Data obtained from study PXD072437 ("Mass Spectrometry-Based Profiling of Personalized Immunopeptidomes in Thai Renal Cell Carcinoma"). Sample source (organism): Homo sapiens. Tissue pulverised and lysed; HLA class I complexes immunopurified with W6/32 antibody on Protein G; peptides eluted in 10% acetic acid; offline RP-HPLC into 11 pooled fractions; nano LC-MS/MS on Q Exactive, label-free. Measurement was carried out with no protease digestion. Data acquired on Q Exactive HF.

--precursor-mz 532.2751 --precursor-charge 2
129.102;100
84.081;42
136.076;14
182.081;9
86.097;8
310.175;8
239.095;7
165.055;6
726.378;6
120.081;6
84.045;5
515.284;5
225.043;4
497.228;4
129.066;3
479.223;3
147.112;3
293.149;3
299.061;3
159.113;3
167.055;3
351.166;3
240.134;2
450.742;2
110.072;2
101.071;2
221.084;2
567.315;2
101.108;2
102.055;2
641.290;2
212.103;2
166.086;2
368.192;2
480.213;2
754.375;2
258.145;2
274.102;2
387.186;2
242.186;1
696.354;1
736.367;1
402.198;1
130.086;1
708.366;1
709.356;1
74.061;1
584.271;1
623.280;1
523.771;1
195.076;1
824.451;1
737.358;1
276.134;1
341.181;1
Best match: [Gln->pyro-Glu]-QQKESGLKY
How sure: 99%
Modifications: cyclisation to pyroglutamate on the N-terminus | Calculated mass: 1062.5346 Da | Error: +1.0 ppm | Intensity explained: 45% | Protein: Zinc finger ZZ-type and EF-hand domain-containing protein 1 (ZZEF1, O43149) | Residues: 749-757 | Organism: Homo sapiens
Peak identities: y1 (182.08); y2 (310.18); y5 (567.32); y6 (696.35); y7 (824.45); b3 (368.19); b4 (497.23); b5 (584.27); b6 (641.29); b7 (754.38); y2-17 (293.15); b3-17 (351.17); b4-18 (479.22); b4-17 (480.21); b6-18 (623.28); b7-18 (736.37); a1 (84.05); a2 (212.10); a7 (726.38); int(SGL-18) (240.13); int(SGL) (258.15); int(ESG) (274.10); int(ESGL) (387.19); int(KESG) (402.20); imm. K-17 (84.08); imm. L/I (86.10); imm. Q (101.07); imm. K (101.11); imm. E (102.06); imm. Y (136.08)